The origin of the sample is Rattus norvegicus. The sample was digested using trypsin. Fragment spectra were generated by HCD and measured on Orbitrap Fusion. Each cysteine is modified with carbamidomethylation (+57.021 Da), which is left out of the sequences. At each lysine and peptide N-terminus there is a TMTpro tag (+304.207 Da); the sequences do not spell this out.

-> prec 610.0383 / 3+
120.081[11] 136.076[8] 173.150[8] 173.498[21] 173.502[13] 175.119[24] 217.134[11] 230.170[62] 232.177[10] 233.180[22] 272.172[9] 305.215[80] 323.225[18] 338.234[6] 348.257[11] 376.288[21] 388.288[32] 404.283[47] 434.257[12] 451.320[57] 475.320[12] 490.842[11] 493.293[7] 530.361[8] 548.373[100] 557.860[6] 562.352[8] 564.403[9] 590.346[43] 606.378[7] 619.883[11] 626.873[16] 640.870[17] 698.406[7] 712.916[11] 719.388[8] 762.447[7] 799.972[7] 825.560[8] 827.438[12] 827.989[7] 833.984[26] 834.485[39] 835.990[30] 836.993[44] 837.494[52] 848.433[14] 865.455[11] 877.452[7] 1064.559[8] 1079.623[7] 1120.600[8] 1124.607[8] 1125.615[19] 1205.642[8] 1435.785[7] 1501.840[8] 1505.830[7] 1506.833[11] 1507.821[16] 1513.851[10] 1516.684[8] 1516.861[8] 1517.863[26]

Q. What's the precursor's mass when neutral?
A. 1827.093 Da [(m/z − 1.00728) × 3].

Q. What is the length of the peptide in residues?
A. Residues: 8.

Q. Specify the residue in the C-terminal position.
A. Lysine (K)

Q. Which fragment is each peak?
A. 451.320 is y1, 548.373 is y2, 490.842 is y3++, 619.883 is y5++, 712.916 is y7++, 404.283 is b1, 475.320 is b2, 590.346 is b3, 719.388 is b4, 848.433 is b5, 640.870 is b6++, 530.361 is y2-H2O, 376.288 is a1, 562.352 is a3, 305.215 is intact tag

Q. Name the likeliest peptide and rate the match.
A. VADEEKPK
Confidence in the match: 0.99
Alternative assignments: none

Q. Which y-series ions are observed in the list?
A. y1, y2, y3, y5 and y7.

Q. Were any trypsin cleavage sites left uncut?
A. There are none.

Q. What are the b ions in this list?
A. b1, b2, b3, b4, b5 and b6.

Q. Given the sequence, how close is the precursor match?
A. Calculation gives m/z 610.0381, hence an error of +0.4 ppm.